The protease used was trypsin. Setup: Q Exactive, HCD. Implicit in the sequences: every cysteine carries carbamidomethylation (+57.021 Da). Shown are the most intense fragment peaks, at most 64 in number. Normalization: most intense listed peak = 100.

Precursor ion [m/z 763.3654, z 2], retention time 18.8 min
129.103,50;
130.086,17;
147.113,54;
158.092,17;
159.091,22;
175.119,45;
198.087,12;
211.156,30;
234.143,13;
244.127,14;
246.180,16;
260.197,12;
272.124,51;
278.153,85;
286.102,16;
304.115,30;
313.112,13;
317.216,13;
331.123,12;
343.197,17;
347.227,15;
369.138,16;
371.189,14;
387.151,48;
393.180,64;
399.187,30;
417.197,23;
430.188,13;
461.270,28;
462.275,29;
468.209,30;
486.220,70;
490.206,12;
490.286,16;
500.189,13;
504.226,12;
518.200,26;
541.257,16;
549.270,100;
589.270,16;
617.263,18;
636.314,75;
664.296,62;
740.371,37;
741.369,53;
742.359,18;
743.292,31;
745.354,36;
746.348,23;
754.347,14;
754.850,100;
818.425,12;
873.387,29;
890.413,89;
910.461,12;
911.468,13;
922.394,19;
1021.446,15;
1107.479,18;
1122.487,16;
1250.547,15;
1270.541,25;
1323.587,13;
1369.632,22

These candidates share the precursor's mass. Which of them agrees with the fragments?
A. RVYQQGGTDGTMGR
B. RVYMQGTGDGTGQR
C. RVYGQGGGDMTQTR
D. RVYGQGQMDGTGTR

C; RVYGQGGGDMTQTR. Matched b and y ions by option: 4 for A, 4 for B, 10 for C and 6 for D.

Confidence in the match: almost certain, 99%
Matched peaks:
- y(1), 175.119
- y(5), 636.314
- y(9), 922.394
- y(11), 1107.479
- y(12), 1270.541
- y(13), 1369.632
- b(9), 890.413
- b(10), 1021.446
- b(11), 1122.487
- b(12), 1250.547
- y(1)-NH3, 158.092
- b(9)-NH3, 873.387
- b(12)-NH3²⁺, 617.263
- precursor-H2O²⁺, 754.347
- precursor-NH3²⁺, 754.850